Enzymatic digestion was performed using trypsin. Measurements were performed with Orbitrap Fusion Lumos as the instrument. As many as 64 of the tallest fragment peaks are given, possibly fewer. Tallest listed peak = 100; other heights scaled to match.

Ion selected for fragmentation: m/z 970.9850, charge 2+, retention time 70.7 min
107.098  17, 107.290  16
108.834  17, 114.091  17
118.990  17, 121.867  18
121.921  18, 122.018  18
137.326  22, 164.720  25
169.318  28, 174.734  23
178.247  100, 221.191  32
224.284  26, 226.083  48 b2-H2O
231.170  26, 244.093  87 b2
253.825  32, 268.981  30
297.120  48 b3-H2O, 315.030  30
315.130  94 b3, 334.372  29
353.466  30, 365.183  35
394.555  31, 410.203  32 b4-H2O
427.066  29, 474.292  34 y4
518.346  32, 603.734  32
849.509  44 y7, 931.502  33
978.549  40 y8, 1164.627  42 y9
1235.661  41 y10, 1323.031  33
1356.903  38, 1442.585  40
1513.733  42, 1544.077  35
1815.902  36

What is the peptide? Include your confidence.
ENAIDYAWEYLVDVLK
ID confidence: confident, 99%
Next best: -

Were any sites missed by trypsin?
It has none.